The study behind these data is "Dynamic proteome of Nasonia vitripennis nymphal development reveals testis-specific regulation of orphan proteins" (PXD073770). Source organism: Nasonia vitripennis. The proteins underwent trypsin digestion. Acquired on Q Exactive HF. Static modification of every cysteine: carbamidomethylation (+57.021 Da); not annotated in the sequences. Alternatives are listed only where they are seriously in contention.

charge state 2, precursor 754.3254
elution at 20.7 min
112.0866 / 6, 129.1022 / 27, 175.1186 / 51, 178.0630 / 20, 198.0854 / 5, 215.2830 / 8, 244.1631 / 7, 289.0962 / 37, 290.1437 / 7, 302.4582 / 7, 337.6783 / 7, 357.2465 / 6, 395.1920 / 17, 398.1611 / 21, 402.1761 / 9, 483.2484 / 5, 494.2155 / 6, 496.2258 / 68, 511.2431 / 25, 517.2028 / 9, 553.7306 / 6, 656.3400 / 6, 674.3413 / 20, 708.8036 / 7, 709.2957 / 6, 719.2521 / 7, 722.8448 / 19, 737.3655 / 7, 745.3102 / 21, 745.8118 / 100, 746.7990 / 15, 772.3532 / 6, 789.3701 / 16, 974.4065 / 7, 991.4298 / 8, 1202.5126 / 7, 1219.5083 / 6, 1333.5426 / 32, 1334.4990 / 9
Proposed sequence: CQLDSDDEVRDR 0.99
Mods: only the fixed ones; Theoretical neutral mass: 1506.6369 Da; Intensity explained: 67%; Cleavages seen: 7 of 11; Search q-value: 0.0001
Fragment assignments: 112.0866 imm. R-NH3 | 175.1186 y1 | 289.0962 b2 | 290.1437 y2 | 395.1920 y6²⁺ | 402.1761 b3 | 496.2258 y8²⁺ | 517.2028 b4 | 553.7306 y9²⁺ | 656.3400 y5-H2O | 674.3413 y5 | 719.2521 b6 | 745.3102 p-H2O²⁺ | 745.8118 p-NH3²⁺ | 772.3532 y6-NH3 | 789.3701 y6 | 974.4065 y8-NH3 | 991.4298 y8 | 1202.5126 y10-NH3 | 1333.5426 b11